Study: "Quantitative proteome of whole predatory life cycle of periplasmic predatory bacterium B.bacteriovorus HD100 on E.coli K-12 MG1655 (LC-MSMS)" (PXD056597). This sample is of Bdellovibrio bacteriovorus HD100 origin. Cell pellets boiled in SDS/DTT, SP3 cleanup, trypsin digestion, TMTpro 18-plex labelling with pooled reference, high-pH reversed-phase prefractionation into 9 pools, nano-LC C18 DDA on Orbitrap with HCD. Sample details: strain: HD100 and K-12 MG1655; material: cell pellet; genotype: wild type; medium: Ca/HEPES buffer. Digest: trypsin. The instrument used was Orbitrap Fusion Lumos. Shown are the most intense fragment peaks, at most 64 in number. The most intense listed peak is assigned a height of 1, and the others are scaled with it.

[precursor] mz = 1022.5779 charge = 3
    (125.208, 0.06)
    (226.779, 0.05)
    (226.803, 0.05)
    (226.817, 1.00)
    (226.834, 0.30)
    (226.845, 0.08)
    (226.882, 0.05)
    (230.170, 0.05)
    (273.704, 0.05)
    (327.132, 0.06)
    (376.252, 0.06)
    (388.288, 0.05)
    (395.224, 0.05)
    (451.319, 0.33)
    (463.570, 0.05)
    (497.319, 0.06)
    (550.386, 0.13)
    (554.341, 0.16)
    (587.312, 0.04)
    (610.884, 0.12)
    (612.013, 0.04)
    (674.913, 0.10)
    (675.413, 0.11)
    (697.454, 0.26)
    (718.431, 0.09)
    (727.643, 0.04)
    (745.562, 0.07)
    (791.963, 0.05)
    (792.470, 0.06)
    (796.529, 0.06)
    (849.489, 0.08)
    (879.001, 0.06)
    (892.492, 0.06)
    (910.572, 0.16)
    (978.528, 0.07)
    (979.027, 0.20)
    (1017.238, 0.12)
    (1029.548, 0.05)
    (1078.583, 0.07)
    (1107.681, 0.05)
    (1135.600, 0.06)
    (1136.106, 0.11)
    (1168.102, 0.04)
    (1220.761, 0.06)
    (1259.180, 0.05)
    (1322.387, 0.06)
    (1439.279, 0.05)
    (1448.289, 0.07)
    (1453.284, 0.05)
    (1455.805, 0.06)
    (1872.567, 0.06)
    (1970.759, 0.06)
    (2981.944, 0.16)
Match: (tmtpro)-AANK(tmtpro)NIQSFNSGDTVNVFVK(tmtpro)
Reliability: 99%
Next best: none close
Mods: a TMTpro tag on the N-terminus, a TMTpro tag on K4 and a TMTpro tag on K20; Formula: C118[13C]21H224N30[15N]6O40; Precursor error: -0.3 ppm; Cleavages seen: 14 of 19; Protein match: Large ribosomal subunit protein bL19 (rplS, Q6ML99); Position in protein: 15-34; Species: Bdellovibrio bacteriovorus; Neutral mass: 3064.712 Da; Residues whose order the peaks leave open: A2-K4, N10-S11, G12-D13, T14-V15
Interpreted peaks: y1 = 451.319, y2 = 550.386, y3 = 697.454, y4 = 796.529, y5 = 910.572, b1 = 376.252, b4^2 = 497.319, b5 = 1107.681, b5^2 = 554.341, b6 = 1220.761, b6^2 = 610.884, b7^2 = 674.913, b8^2 = 718.431, b9^2 = 791.963, b11^2 = 892.492, b13^2 = 978.528, b15^2 = 1078.583, b16^2 = 1135.600, b7^2+i = 675.413, b9^2+i = 792.470, b16^2+i = 1136.106